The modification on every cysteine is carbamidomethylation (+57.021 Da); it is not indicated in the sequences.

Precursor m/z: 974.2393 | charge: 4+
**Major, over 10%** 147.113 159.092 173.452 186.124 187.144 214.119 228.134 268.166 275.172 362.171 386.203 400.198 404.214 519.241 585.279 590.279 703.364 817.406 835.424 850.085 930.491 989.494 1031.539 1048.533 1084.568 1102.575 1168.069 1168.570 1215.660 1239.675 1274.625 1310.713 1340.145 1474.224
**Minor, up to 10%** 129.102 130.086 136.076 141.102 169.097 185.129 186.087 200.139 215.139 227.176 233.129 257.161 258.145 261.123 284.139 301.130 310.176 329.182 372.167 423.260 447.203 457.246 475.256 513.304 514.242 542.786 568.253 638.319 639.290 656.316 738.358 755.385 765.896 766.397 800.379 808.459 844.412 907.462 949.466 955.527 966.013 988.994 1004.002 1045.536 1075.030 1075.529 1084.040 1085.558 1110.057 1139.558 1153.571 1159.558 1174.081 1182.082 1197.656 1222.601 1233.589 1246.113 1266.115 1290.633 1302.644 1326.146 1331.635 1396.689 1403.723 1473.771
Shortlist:
1. NVWNAAVGHVPEKQPWYLESGQGMIATINIADEQK, probability 99%
Modified residues: none
Monoisotopic mass: 3892.9207 Da
Precursor mass error: +1.9 ppm
Explained intensity: 79%
From protein: ABC-type tungstate transport system, periplasmic binding protein (SMUL_2865, A0AA86AQK6)
Protein's organism: Sulfurospirillum multivorans
Precursor neutral mass: 3892.928 Da
Stretches of unproven order: N1-V2, G8-H9, P11-E12, K13-Q14, P15-W16
Annotation:
129.102 → y1-H2O
130.086 → y1-NH3
136.076 → immonium Y
147.113 → y1
159.092 → immonium W
185.129 → internal IA
186.087 → internal NA
186.124 → a2
187.144 → internal TI-CO
200.139 → internal IN-CO
214.119 → b2
215.139 → internal TI
228.134 → internal IN
257.161 → y2-H2O
258.145 → y2-NH3
275.172 → y2
284.139 → internal PW
301.130 → internal WN
329.182 → internal TIN
372.167 → internal WNA
386.203 → y3-H2O
400.198 → b3
404.214 → y3
447.203 → internal PWY
514.242 → b4
519.241 → y4
542.786 → y10-H2O++
568.253 → b5-NH3
585.279 → b5
590.279 → y5
639.290 → b6-NH3
656.316 → b6
703.364 → y6
738.358 → b7-NH3
755.385 → b7
765.896 → b14++
766.397 → y14++
800.379 → y7-NH3
817.406 → y7
850.085 → b23+++
907.462 → b16++
930.491 → y8
949.466 → b9
988.994 → b17++
989.494 → b17++ M+1
1031.539 → y9
1045.536 → b18++
1048.533 → b10
1084.568 → y10-H2O
1085.558 → y10-NH3
1102.575 → y10
1110.057 → b19++
1153.571 → b20++
1182.082 → b21++
1197.656 → y11-H2O
1215.660 → y11
1246.113 → b22++
1266.115 → b23-NH3++
1274.625 → b12
1331.635 → b24-NH3++
1340.145 → b24++
1396.689 → b25++
1403.723 → y13
1474.224 → b27-NH3++

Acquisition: The study's record names Sulfurospirillum multivorans and Sulfurospirillum cavolei NBRC 109482. Sample details: material: cells; extract: crude extract, short SDS gel cleanup. Proteolysis: trypsin. The mass spectrometer used was Orbitrap Fusion, with HCD as the fragmentation method.